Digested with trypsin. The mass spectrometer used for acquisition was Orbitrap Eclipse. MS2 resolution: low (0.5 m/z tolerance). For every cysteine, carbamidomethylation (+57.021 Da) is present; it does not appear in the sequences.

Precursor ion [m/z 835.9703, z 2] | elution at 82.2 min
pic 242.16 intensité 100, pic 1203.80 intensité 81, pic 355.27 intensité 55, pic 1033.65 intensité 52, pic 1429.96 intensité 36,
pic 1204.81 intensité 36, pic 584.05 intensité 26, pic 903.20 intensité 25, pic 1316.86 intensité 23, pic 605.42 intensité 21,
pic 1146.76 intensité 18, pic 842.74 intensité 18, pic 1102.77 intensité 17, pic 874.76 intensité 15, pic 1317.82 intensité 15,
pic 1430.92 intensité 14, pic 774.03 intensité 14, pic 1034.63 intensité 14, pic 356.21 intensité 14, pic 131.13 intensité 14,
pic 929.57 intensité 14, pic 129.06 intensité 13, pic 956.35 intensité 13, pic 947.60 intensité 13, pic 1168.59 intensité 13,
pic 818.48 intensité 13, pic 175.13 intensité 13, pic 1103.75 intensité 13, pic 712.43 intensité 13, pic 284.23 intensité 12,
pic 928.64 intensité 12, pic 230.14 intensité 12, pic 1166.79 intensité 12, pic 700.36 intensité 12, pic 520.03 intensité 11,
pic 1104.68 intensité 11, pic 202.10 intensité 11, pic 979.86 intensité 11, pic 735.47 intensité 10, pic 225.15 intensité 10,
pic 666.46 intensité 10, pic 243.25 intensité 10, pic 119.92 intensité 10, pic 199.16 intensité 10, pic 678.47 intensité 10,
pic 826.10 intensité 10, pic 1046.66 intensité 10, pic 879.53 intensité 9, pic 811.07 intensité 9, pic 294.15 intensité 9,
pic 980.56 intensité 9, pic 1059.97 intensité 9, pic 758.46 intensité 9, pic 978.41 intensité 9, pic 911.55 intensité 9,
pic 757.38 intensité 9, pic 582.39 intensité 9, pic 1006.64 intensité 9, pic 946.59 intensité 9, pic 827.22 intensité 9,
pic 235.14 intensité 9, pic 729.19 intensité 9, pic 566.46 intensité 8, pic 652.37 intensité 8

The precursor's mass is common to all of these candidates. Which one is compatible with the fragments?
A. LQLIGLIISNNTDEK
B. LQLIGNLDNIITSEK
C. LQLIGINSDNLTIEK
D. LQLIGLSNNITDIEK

D - LQLIGLSNNITDIEK.

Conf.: high
Interpreted peaks:
242.16 b2
355.27 b3
356.21 b3 13C
605.42 y5
928.64 y8-H2O
929.57 y8-NH3
946.59 y8
1033.65 y9
1034.63 y9 13C
1146.76 y10
1203.80 y11
1204.81 y11 13C
1316.86 y12
1317.82 y12 13C
1429.96 y13
1430.92 y13 13C